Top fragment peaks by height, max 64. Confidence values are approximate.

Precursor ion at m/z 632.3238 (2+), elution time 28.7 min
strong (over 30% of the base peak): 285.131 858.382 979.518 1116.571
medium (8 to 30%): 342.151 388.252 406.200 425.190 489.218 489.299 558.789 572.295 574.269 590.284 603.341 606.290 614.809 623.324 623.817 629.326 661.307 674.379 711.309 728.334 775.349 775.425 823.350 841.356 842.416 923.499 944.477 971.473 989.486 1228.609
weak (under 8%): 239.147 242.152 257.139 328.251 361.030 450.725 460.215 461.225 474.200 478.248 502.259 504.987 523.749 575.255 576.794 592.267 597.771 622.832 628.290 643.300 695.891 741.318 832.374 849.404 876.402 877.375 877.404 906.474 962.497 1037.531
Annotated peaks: y3 +LQK (388.252) | y4 +T (489.299) | y5 +N (603.341) | y6 +A (674.379) | y7 +T (775.425) | y9 +GF (979.518) | y10 +H (1116.571) | y10(2+) (558.789) | b2 +FH (285.131) | b3 +G (342.151) | b4 +F (489.218) | b6 +TA (661.307) | b7 +N (775.349) | b8 +T (876.402) | b9 +L (989.486) | y9-NH3 (962.497) | b6-H2O (643.300) | b8-H2O (858.382) | b9-H2O (971.473) | a2 (257.139) | a4 (461.225) | parent-H2O(2+) (623.324) | parent-NH3(2+) (623.817)
Possible sequences:
1) FHGFTANTLQK (confidence 0.99)
Modifications: none | Formula: C58H86N16O16 | Bonds covered: 9 of 10 | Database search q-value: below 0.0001 | Source protein: Coagulation factor IX (f9a, A0A8D0AGC0) | Protein positions: 473-483 | Precursor neutral mass: 1262.633 Da | Residues the ladder does not order: Q10-K11

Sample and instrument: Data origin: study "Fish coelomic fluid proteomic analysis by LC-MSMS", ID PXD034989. The peptides result from digestion with trypsin. Instrument of acquisition: timsTOF Pro.